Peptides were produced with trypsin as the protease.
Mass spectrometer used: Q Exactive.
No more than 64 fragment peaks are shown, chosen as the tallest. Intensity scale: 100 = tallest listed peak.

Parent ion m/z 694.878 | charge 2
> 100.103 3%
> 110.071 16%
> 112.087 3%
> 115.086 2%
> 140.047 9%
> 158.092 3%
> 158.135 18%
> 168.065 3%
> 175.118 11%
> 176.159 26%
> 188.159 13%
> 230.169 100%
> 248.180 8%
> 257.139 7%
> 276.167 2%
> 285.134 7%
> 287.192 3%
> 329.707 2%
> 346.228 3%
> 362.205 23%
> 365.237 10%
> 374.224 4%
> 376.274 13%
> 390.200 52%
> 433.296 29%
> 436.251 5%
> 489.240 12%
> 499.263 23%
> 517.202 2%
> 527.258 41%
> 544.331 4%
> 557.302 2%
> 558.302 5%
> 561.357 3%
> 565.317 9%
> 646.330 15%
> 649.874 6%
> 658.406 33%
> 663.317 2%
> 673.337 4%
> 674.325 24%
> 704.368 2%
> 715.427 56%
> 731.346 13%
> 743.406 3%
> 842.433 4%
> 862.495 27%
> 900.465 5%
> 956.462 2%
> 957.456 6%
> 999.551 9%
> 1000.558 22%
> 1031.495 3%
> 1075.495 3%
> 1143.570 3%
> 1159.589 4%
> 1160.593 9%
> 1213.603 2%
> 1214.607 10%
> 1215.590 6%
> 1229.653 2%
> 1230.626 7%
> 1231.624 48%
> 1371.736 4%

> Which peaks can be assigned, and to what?
* 376.274 = y1
* 433.296 = y2
* 561.357 = y3
* 658.406 = y4
* 329.707 = y4++
* 715.427 = y5
* 862.495 = y6
* 999.551 = y7
* 390.200 = b1
* 527.258 = b2
* 674.325 = b3
* 731.346 = b4
* 956.462 = b6
* 544.331 = y3-NH3
* 362.205 = a1
* 499.263 = a2
* 646.330 = a3
* 257.139 = internal HF-CO
* 285.134 = internal HF
* 110.071 = imm H
* 230.169 = cleaved tag

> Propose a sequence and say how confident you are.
{"[TMT6plex]-C[Carbamidomethyl]HFGPQGK[TMT6plex]": "confident"}

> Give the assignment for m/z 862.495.
It is y6 at m/z 862.495: the last 6 residues (FGPQGK), charge 1+.

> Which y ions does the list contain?
y1, y2, y3, y4, y5, y6 and y7.

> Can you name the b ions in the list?
b1, b2, b3, b4 and b6.

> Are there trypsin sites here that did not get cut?
There are none.